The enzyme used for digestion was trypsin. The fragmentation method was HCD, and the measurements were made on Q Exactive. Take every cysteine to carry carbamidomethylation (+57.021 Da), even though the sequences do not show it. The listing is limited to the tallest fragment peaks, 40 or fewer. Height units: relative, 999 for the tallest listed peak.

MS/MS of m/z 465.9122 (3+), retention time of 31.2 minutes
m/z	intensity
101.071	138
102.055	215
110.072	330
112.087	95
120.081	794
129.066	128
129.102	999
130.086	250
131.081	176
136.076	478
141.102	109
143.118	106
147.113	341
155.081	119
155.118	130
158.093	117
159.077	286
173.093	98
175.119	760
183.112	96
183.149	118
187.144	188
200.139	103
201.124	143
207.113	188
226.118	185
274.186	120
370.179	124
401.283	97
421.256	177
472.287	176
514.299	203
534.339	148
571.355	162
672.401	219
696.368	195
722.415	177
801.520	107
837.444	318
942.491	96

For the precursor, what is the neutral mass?
Neutral mass = 3 × (m/z − 1.00728) = 1394.715 Da.

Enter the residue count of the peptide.
A total of 13 residues.

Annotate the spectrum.
175.119 [y1] | 274.186 [y2] | 421.256 [y3] | 534.339 [y4] | 722.415 [y6] | 837.444 [y7] | 159.077 [b2] | 158.093 [y1-NH3] | 131.081 [a2] | 112.087 [imm(R-NH3)] | 120.081 [imm(F)]

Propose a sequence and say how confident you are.
TGASNKDTSLFVR (0.99)

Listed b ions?
b2.

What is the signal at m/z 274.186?
m/z 274.186 is y2: the last 2 residues (VR), charge 1+.

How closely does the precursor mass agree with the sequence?
By calculation the m/z is 465.9124, which means an error of -0.4 ppm.

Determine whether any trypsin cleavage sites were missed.
1 in total, after K6.